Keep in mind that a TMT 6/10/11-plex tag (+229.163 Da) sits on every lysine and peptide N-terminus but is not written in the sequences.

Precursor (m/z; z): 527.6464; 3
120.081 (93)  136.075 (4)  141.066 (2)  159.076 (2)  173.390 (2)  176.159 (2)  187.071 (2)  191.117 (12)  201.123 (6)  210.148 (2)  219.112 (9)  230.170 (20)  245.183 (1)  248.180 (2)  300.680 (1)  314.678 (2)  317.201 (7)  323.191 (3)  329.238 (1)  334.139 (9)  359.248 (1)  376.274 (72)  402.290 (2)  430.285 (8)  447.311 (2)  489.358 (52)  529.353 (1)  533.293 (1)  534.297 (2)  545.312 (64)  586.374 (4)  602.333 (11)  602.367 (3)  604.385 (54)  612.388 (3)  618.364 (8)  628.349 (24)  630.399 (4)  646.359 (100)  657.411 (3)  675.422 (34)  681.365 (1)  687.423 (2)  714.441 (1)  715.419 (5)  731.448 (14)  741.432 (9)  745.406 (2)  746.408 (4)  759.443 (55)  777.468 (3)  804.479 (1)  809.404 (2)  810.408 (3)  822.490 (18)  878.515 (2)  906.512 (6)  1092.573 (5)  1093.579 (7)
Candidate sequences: {"SLDTIFADLK": "near certain, 99%"}
PTMs: only the fixed ones
Bond coverage: 9 of 9
Neutral mass: 1579.917 Da
Labelled peaks:
376.274 y1
489.358 y2
245.183 y2^2
604.385 y3
675.422 y4
822.490 y5
317.201 b1
430.285 b2
545.312 b3
646.359 b4
759.443 b5
906.512 b6
1092.573 b8
359.248 y1-17
586.374 y3-18
657.411 y4-18
804.479 y5-18
628.349 b4-18
741.432 b5-18
402.290 a2
618.364 a4
731.448 a5
878.515 a6
159.076 internal AD-28
187.071 internal AD
191.117 internal FA-28
219.112 internal FA
334.139 internal FAD
120.081 imm F
230.170 whole tag

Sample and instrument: This one is from Drosophila melanogaster. Sample details: run type: fraction series; strain: w1118; material: thorax (skeletal muscle), male; mixed conditions: age 1 week and 8 weeks; fraction: 3. Digestion was done with trypsin. Instrument: Orbitrap Fusion (fragmentation by HCD).